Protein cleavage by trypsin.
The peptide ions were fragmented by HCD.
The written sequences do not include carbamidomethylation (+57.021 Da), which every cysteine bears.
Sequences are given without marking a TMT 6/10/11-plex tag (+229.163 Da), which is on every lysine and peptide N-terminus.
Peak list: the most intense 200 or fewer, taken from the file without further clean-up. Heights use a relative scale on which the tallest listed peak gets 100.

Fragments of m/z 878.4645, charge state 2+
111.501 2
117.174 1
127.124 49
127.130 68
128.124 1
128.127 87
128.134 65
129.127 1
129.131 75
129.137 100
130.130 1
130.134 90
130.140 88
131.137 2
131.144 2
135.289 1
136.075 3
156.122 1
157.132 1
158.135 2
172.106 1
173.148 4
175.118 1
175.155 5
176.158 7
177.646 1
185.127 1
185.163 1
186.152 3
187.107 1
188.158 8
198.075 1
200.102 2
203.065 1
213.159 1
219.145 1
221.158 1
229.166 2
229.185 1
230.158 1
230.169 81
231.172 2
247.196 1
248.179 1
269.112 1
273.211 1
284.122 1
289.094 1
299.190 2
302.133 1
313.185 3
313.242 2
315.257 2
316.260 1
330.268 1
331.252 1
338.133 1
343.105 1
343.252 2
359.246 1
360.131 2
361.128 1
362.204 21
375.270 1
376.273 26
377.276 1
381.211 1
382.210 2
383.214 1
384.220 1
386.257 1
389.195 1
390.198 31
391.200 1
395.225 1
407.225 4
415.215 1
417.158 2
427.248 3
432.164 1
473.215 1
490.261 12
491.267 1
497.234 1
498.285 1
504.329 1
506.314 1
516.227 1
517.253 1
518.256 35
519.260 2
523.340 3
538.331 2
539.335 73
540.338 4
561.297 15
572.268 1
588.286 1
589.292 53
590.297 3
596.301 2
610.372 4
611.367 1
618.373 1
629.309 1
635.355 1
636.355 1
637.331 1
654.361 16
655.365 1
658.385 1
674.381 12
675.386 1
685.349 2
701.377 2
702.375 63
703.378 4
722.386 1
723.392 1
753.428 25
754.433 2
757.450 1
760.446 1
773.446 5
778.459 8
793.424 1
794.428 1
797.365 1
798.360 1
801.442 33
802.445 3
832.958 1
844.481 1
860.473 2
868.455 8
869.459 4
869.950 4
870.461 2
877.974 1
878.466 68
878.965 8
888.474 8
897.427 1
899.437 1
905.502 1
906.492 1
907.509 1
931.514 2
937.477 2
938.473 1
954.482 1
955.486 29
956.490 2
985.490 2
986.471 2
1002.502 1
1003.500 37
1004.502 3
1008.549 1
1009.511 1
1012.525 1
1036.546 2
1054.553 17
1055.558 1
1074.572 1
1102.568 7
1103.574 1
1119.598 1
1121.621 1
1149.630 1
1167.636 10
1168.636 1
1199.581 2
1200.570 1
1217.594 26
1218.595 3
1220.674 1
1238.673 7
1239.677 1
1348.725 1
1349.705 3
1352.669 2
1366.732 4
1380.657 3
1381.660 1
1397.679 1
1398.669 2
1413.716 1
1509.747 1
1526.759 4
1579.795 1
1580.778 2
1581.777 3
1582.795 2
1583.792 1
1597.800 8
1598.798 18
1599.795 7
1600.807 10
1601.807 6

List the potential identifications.
CQALVSDVDYK
ID confidence: 99%

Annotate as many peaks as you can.
376.273 → y1
539.335 → y2
654.361 → y3
753.428 → y4
868.455 → y5
955.486 → y6
1054.553 → y7
1167.636 → y8
1238.673 → y9
1366.732 → y10
390.198 → b1
518.256 → b2
589.292 → b3
702.375 → b4
801.442 → b5
888.474 → b6
1003.500 → b7
1102.568 → b8
1217.594 → b9
1380.657 → b10
359.246 → y1-NH3
636.355 → y3-H2O
637.331 → y3-NH3
937.477 → y6-H2O
1036.546 → y7-H2O
1149.630 → y8-H2O
1348.725 → y10-H2O
1349.705 → y10-NH3
572.268 → b3-NH3
685.349 → b4-NH3
985.490 → b7-H2O
986.471 → b7-NH3
1199.581 → b9-H2O
362.204 → a1
490.261 → a2
561.297 → a3
674.381 → a4
773.446 → a5
1074.572 → a8
1352.669 → a10
869.950 → parent-NH3²⁺
878.466 → parent²⁺
157.132 → internal AL-CO
172.106 → internal QA-CO
185.127 → internal AL
185.163 → internal LV-CO
187.107 → internal VS
200.102 → internal QA
203.065 → internal SD
213.159 → internal LV
284.122 → internal VSD-H2O
302.133 → internal VSD
313.185 → internal QAL
415.215 → internal LVSD
417.158 → internal SDVD
136.075 → imm(Y)
230.169 → intact tag
127.124 → reporter
127.130 → reporter
128.124 → reporter
128.127 → reporter
128.134 → reporter
129.127 → reporter
129.131 → reporter
129.137 → reporter
130.130 → reporter
130.134 → reporter
130.140 → reporter
131.137 → reporter
131.144 → reporter
231.172 → intact tag M+1
377.276 → y1 M+1
391.200 → b1 M+1
491.267 → a2 M+1
519.260 → b2 M+1
540.338 → y2 M+1
590.297 → b3 M+1
655.365 → y3 M+1
675.386 → a4 M+1
703.378 → b4 M+1
754.433 → y4 M+1
802.445 → b5 M+1
869.459 → y5 M+1
870.461 → y5 M+2
878.965 → parent²⁺ M+1
938.473 → y6-H2O M+1
956.490 → y6 M+1
1004.502 → b7 M+1
1055.558 → y7 M+1
1103.574 → b8 M+1
1168.636 → y8 M+1
1218.595 → b9 M+1
1239.677 → y9 M+1
1381.660 → b10 M+1

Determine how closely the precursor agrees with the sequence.
m/z (calc) = 878.4712; error = -7.6 ppm.

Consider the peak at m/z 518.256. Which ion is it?
Assignment for m/z 518.256: b2, i.e. the first 2 residues (CQ), charge 1+.

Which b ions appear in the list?
b1, b2, b3, b4, b5, b6, b7, b8, b9 and b10.

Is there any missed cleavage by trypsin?
No.